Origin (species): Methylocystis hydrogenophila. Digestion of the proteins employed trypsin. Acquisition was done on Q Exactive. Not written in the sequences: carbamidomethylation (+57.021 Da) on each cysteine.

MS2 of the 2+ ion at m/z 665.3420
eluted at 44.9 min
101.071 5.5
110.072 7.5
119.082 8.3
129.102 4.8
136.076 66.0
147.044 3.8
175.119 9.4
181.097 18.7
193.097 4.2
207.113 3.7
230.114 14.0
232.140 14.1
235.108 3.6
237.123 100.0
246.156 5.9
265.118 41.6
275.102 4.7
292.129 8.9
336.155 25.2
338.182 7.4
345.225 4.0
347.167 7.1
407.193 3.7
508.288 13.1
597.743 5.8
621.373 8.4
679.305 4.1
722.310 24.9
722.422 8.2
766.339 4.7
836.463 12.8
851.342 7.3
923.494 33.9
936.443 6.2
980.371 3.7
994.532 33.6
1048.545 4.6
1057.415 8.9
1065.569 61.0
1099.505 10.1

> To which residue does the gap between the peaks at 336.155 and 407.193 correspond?
The match is alanine (A): gap 71.038, residue mass 71.037.

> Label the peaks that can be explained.
175.119 = y_1 +R | 246.156 = y_2 +A | 345.225 = y_3 +V | 508.288 = y_4 +Y | 621.373 = y_5 +I | 722.422 = y_6 +T | 836.463 = y_7 +N | 923.494 = y_8 +S | 994.532 = y_9 +A | 1065.569 = y_10 +A | 265.118 = b_2 +TY | 336.155 = b_3 +A | 407.193 = b_4 +A | 1048.545 = y_10-NH3 | 237.123 = a_2 | 207.113 = internal YA-CO | 230.114 = internal AAS | 235.108 = internal YA | 136.076 = immonium Y

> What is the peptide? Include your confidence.
TYAASNTIYVAR
Assignment confidence: 0.99

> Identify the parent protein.
Uncharacterized protein (EHO51_03540, A0A3G8M449, Methylocystis rosea), residues 244 to 255 (shared; other genes: 1).

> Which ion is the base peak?
m/z 237.123 represents a_2, namely the first 2 residues (TY), charge 1+, minus CO.